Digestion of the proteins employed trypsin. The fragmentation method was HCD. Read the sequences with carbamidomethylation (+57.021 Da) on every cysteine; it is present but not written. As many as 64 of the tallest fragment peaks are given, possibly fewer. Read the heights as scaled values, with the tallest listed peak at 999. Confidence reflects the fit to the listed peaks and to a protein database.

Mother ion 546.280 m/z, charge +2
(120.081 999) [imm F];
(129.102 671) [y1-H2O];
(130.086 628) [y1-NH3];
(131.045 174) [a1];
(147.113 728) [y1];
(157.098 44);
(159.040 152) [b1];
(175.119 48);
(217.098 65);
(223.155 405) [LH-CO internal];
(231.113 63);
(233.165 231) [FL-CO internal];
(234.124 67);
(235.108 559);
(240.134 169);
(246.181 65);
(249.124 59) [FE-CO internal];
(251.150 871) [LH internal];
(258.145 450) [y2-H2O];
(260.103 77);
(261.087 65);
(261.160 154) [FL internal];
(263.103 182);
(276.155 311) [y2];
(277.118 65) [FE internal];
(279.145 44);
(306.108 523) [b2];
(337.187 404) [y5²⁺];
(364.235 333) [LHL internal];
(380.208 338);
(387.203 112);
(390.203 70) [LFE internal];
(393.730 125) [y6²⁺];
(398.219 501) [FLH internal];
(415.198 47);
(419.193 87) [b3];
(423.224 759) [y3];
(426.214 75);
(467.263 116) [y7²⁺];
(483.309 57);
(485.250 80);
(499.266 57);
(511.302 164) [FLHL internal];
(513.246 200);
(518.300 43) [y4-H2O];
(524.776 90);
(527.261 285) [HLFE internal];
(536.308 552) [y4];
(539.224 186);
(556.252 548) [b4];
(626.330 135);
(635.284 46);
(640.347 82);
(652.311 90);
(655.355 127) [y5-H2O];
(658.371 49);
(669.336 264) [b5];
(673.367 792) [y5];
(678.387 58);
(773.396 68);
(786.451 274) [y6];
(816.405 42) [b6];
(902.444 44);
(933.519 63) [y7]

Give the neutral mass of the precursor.
Subtract 1.00728 from the m/z and multiply the result by 2: 1090.545 Da.

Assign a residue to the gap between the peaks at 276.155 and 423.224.
They sit 147.069 apart, and that matches phenylalanine (F) (residue mass 147.068).

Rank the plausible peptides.
(+43.01)-DFLHLFEK (very strong, 99%)

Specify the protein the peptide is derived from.
GTP-binding protein 10 (GTPBP10, A4D1E9), residues 301 to 308.